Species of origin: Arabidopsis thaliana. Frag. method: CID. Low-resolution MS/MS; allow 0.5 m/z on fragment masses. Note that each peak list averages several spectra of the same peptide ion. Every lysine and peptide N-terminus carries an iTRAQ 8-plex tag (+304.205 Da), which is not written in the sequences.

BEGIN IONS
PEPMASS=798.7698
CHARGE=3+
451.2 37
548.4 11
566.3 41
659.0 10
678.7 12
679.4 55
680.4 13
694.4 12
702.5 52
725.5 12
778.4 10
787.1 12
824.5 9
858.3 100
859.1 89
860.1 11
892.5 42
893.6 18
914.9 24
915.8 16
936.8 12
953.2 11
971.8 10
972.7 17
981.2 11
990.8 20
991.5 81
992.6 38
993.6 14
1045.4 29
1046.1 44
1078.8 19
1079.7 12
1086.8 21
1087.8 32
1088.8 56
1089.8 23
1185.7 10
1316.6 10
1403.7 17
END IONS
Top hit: ADGMNVVPEVWNVLDK (very strong, 99%)
PTMs: only the fixed ones
Chemical formula: C93[13C]14H172N26[15N]2O31S
Calculated mass: 2393.2874 Da
Bonds covered: 7 of 15
Organism: Arabidopsis thaliana
Peak assignments:
b13^2 or y12^2 858.3
b7 991.5
y3 679.4
y9^2 702.5
y5 892.5
y2 566.3
b7 iso1 992.6
y1 451.2
b14^2 914.9
y5 iso1 893.6
b15^2 972.7
y9 1403.7
y3 iso1 680.4
b3 or y2-H2O 548.4
y4 778.4
b10^2 659.0
b10 1316.6